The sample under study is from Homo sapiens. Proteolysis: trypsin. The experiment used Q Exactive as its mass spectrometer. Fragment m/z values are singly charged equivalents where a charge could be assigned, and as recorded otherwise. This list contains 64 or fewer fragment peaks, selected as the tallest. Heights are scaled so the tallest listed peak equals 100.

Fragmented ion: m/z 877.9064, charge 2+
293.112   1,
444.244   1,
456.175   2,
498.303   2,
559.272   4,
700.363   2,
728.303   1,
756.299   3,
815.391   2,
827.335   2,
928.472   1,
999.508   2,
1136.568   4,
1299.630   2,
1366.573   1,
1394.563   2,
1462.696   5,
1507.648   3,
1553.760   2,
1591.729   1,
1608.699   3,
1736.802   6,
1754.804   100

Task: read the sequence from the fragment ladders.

With a charge of 2+, the precursor at m/z 877.9064 amounts to 1753.798 Da as a neutral molecule.

The y ions, taken from the C-terminus, build up from water plus a proton (19.018):
y? 498.303: +479.285 = a stretch that the mass alone does not identify
y? 700.363: +202.060 = a gap (could be A + M, or D + S, in either order)
y? 815.391: +115.028 = D
y? 928.472: +113.081 = L/I
y? 999.508: +71.036 = A
y? 1136.568: +137.060 = H
y? 1299.630: +163.062 = Y
y? 1462.696: +163.066 = Y
y? 1591.729: +129.033 = E
Beyond the last y ion, up to the whole peptide (MH+): 163.08 = Y

For the b series, read from the N-terminus and start from a proton (1.007):
b2 293.112: +292.105 = a gap (could be E + Y, in either order)
b3 456.175: +163.063 = Y
b5 756.299: +300.124 = a gap (could be H + Y, or N + W, in either order)
b6 827.335: +71.036 = A
b? 1394.563: +567.228 = a stretch that the mass alone does not identify
b? 1507.648: +113.085 = L/I
b? 1608.699: +101.051 = T
Gap between the last b ion and the whole peptide (MH+, less water): 128.10 = K

Given the precursor mass, the b ion at 1394.563 and the y ion at 498.303 break bonds that are 137.05 apart: H

Putting the steps together: YEYYHALD{202.060}HLTK. This is not a full sequence. L is written for L/I.

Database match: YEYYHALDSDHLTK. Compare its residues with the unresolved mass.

Gap 202.060 -> SD (202.059)
Its calculated mass is 1753.795 Da, and the precursor gives 1753.798.

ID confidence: 99%
Ions assigned:
- 293.112: b2
- 456.175: b3
- 498.303: y4
- 700.363: y6
- 728.303: a5
- 756.299: b5
- 815.391: y7
- 827.335: b6
- 928.472: y8
- 999.508: y9
- 1136.568: y10
- 1299.630: y11
- 1366.573: a11
- 1394.563: b11
- 1462.696: y12
- 1507.648: b12
- 1591.729: y13
- 1608.699: b13
- 1754.804: precursor